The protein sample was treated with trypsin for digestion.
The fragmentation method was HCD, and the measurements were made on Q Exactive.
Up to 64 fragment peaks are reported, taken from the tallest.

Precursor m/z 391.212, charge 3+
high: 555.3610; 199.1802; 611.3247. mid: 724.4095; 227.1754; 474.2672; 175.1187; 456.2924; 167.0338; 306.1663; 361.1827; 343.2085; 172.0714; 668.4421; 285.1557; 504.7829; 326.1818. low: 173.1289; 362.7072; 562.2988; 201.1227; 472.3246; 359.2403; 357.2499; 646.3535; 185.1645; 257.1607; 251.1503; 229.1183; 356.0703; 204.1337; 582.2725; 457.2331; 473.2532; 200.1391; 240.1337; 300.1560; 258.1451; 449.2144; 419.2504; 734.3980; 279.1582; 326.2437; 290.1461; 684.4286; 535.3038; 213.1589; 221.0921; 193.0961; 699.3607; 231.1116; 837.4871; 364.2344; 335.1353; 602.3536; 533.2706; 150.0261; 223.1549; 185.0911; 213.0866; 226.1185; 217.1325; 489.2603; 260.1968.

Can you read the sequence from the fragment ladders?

Precursor (3+) at m/z 391.212: neutral mass 1170.614 Da.

y series | from C-terminus | start H2O + H+ (19.018):
y1 175.1187: +156.1009 = R
y ion 361.1827: +186.0640 = a gap, perhaps W, or A + D, or E + G
y ion 474.2672: +113.0845 = L/I
y ion 611.3247: +137.0575 = H
y ion 724.4095: +113.0848 = L/I
y ion 837.4871: +113.0776 = L/I
The gap from the last y ion to the whole peptide (MH+) is 334.13, which corresponds to an unassigned stretch

Reading the b ions from the N-terminus, with a proton (1.007) as the start:
b2 221.0921: +220.0848 = a gap, perhaps G + Y
b3 335.1353: +114.0432 = N

Sequence with mass gaps: (220.0848 Da)NLLHL(186.0640 Da)R. I and L are not distinguished.

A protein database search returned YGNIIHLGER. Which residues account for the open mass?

Gap 220.0848 -> YG (220.085)
Gap 186.0640 -> GE (186.064)
Peptide mass: 1170.615 Da (calculated).

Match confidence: secure, 99%
Ion assignments:
| m/z | ion |
|---|---|
| 175.12 | y1 |
| 193.10 | a2 |
| 221.09 | b2 |
| 285.16 | internal GNI |
| 300.16 | internal LGE |
| 306.17 | y5++ |
| 335.14 | b3 |
| 361.18 | y3 |
| 362.71 | y6++ |
| 364.23 | internal IIH |
| 419.25 | y7++ |
| 474.27 | y4 |
| 504.78 | y9++ |
| 611.32 | y5 |
| 724.41 | y6 |
| 837.49 | y7 |
Probable second peptide in the scan: IIVLPAR, 2+, precursor 391.27. Ions: b2 227.18, b3 326.24, y3 343.21, y4 456.29, y5 555.36, y6 668.44